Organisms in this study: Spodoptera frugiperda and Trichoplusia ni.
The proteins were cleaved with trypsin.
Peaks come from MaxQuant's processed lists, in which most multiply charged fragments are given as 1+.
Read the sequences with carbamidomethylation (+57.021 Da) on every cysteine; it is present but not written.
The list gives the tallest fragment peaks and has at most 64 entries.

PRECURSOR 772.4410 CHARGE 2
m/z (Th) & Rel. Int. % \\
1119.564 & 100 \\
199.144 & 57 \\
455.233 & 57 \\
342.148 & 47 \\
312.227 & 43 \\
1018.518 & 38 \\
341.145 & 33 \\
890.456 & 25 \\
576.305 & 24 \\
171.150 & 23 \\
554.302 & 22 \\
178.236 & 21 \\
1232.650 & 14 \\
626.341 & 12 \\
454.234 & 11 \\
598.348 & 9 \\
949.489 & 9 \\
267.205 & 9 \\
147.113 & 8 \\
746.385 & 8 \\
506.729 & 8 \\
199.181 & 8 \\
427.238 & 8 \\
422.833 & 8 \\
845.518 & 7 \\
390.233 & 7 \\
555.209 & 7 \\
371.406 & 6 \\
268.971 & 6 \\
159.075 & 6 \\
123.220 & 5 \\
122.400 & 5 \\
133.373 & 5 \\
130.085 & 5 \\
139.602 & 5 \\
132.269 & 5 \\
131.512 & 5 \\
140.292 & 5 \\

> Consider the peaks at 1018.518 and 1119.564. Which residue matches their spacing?
The spacing of 101.046 matches threonine (T), whose residue mass is 101.048.

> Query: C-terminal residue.
Lysine, K.

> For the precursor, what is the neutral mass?
1542.867 Da = 2 × (m/z − 1.00728).

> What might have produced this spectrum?
VVLITGAGSGIGEATAK
Probability correct: 99%

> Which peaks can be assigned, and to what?
130.085: y1-NH3 | 147.113: y1 | 159.075: int. TG | 171.150: a2 | 199.144: b2 | 312.227: b3 | 390.233: y4 | 576.305: y6 | 890.456: y10 | 1018.518: y12 | 1119.564: y13 | 1232.650: y14

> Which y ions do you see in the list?
y1, y4, y6, y10, y12, y13 and y14.

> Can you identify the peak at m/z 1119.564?
m/z 1119.564, ion y13, the last 13 residues (TGAGSGIGEATAK), charge 1+.